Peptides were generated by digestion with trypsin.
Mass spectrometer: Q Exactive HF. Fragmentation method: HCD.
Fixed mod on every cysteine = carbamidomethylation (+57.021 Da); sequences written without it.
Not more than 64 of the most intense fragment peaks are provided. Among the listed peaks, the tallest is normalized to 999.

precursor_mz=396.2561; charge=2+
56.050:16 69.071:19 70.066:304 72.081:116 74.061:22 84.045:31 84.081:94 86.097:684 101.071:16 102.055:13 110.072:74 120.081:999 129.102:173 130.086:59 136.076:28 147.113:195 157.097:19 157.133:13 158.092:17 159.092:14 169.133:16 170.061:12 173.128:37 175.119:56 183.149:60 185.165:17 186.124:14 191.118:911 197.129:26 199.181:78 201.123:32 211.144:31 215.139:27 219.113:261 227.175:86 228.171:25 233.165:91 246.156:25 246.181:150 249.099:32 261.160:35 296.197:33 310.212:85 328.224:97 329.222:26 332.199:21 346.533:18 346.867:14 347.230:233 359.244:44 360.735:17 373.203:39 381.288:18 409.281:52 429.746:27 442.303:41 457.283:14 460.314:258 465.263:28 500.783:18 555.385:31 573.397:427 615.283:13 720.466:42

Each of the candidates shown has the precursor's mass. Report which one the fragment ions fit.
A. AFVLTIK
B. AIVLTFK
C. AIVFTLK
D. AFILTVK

AFILTVK, listed as D. How many b and y ions does each candidate match? 5 for A, 3 for B, 3 for C and 9 for D.

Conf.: 0.99
Ions assigned: y1 = 147.113 | y2 = 246.181 | y3 = 347.230 | y4 = 460.314 | y5 = 573.397 | y6 = 720.466 | y6^2+ = 360.735 | b2 = 219.113 | b3 = 332.199 | y1-H2O = 129.102 | y1-NH3 = 130.086 | y2-H2O = 228.171 | y3-H2O = 329.222 | y4-H2O = 442.303 | y5-H2O = 555.385 | a2 = 191.118 | int. TV-CO = 173.128 | int. LT-H2O = 197.129 | int. IL-CO = 199.181 | int. TV = 201.123 | int. LT = 215.139 | int. IL = 227.175 | int. FI-CO = 233.165 | int. FI = 261.160 | int. ILT-H2O = 310.212 | int. ILT = 328.224 | imm(V) = 72.081 | imm(T) = 74.061 | imm(K-NH3) = 84.081 | imm(L/I) = 86.097 | imm(F) = 120.081